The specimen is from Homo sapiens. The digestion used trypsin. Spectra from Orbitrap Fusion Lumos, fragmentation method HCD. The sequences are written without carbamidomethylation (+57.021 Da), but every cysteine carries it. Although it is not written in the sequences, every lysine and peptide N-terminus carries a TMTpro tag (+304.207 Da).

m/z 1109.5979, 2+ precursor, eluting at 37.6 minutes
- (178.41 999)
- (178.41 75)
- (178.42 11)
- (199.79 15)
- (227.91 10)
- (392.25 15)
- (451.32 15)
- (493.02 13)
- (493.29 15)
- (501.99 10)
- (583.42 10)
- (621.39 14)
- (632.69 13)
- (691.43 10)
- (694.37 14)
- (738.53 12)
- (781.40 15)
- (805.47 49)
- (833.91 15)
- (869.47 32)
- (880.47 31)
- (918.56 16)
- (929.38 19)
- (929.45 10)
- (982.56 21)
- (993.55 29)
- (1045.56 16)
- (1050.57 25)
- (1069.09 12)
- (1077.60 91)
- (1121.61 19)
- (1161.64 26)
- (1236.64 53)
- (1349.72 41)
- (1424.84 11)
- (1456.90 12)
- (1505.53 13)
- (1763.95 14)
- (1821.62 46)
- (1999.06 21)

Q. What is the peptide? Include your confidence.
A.
1. STNSSVLGADLPSSM[+15.9949]K (high, 98%)

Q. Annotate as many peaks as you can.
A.
b1	392.25
y1	451.32
b2	493.29
y3-CH4SO	621.39
b4	694.37
b5	781.40
y5-CH4SO	805.47
y5	869.47
b6	880.47
y6-CH4SO	918.56
y6	982.56
b7	993.55
b8	1050.57
prec-CH4SO²⁺	1077.60
b9	1121.61
y9-CH4SO	1161.64
b10	1236.64
b11	1349.72

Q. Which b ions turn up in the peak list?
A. b1, b2, b4, b5, b6, b7, b8, b9, b10 and b11.